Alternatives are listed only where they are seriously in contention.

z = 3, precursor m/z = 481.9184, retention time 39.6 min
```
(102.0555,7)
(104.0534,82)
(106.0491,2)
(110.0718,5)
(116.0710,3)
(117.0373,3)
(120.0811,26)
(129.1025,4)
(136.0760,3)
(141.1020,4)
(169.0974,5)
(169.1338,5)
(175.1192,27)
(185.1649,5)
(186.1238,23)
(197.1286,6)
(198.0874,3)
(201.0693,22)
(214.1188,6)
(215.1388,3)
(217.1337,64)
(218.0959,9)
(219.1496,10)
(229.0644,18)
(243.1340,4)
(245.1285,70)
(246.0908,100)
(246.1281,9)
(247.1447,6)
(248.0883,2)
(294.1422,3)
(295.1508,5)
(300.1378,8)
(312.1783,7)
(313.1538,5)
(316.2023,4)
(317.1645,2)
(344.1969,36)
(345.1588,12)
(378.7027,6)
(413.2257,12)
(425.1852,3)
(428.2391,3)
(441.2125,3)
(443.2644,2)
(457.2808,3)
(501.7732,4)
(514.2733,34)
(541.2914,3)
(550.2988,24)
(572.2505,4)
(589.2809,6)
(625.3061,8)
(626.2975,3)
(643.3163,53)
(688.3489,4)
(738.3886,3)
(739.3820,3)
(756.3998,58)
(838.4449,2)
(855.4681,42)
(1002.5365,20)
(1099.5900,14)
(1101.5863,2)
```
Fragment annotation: 175.12 (y1); 312.18 (y2); 413.23 (y3); 514.27 (y4); 643.32 (y5); 756.40 (y6); 378.70 (y6^2+); 855.47 (y7); 428.24 (y7^2+); 1002.54 (y8); 501.77 (y8^2+); 1099.59 (y9); 550.30 (y9^2+); 246.09 (b2); 345.16 (b3); 589.28 (b5); 688.35 (b6); 295.15 (y2-17); 625.31 (y5-18); 313.15 (y5-18^2+); 738.39 (y6-18); 838.44 (y7-17); 541.29 (y9-18^2+); 229.06 (b2-17); 425.19 (b4-17); 572.25 (b5-17); 218.10 (a2); 317.16 (a3); 169.13 (int. VP-28); 186.12 (int. NV-28); 197.13 (int. VP); 214.12 (int. NV); 215.14 (int. IE-28); 217.13 (int. PF-28); 219.15 (int. FV-28); 243.13 (int. IE); 245.13 (int. PF); 247.14 (int. FV); 344.20 (int. VPF); 443.26 (int. VPFV); 457.28 (int. PFVI); 102.06 (immonium E); 104.05 (immonium M); 110.07 (immonium H); 120.08 (immonium F)
Sequence: MNVPFVIETTHR
Conf.: 0.99
Modified residues: none
Calculated monoisotopic mass: 1442.7340 Da
Precursor mass error: -0.4 ppm
Cleavages seen: 10 of 11
Protein match: ATP-dependent Clp protease proteolytic subunit 2 (clpP2, O30612)
Protein positions: 1-12
Organism: Myxococcus xanthus
Precursor neutral mass: 1442.733 Da

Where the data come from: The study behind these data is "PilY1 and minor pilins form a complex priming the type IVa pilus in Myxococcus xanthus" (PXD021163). This sample is of Myxococcus xanthus DK 1622 origin. Recorded for this sample: strain: DK1622 derivative. Enzyme: trypsin. Spectra were acquired on Q Exactive.